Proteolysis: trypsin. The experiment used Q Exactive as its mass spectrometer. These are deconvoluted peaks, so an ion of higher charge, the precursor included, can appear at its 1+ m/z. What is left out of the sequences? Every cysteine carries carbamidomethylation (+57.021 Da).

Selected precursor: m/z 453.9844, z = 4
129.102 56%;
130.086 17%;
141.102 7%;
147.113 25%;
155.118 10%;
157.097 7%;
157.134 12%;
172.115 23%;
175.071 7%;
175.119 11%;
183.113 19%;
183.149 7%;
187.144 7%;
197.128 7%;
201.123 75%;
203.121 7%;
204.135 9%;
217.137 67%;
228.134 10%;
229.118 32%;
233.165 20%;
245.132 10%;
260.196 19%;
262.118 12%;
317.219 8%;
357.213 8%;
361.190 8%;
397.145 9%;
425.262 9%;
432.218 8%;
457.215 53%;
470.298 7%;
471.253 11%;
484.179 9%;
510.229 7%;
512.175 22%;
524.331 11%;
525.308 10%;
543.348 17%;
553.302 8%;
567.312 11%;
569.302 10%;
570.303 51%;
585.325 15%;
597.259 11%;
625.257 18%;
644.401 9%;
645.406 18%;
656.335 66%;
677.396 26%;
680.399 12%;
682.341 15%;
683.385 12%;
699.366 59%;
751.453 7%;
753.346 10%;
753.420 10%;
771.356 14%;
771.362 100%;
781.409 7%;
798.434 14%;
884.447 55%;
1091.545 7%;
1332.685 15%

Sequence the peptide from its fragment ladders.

Precursor at m/z 453.9844 and 4+, hence neutral mass 1811.908 Da.

y ladder as read from the C-terminus, with water plus a proton (19.018) as the base:
y1 147.113: +128.095 = K
y2 260.196: +113.083 = L/I
y? 569.302: +309.106 = a gap (residues unknown)
y? 656.335: +87.033 = S
y? 771.362: +115.027 = D
y? 884.447: +113.085 = L/I
MH+ minus the last y ion: 928.47 = a gap (residues unknown)

b series, read from the N-terminus, beginning at a proton (1.007):
b2 229.118: +228.111 = possibly D + L/I, or E + V, or M + P (order not shown)
b3 357.213: +128.095 = K
b4 470.298: +113.085 = L/I
b5 585.325: +115.027 = D
b6 699.366: +114.041 = N
b7 798.434: +99.068 = V

Across the two ladders, b 798.434 to the complement of y 884.447: 131.04 = M

Putting the steps together: [228.111 Da]KLDNVMLDS[309.106 Da]LK. This is not a full sequence. Any L could be I.

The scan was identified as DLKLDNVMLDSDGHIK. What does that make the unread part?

DL accounts for the 228.111 gap (calc. 228.111).
DGH accounts for the 309.106 gap (calc. 309.107).
Total: 1811.909 Da calculated, 1811.908 Da from the precursor.

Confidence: near certain, 99%
Peak annotations:
771.362,y7
201.123,a2
217.137,int(ML-CO)
656.335,y6
699.366,b6
129.102,y1-H2O
884.447,y8
229.118,b2
147.113,y1
260.196,y2
130.086,y1-NH3
682.341,b6-NH3
585.325,b5
798.434,b7
471.253,int(KLDN)
567.312,b5-H2O
245.132,int(ML)
569.302,y5
753.346,y7-H2O
397.145,int(SDGH)
357.213,b3
781.409,b7-NH3
470.298,b4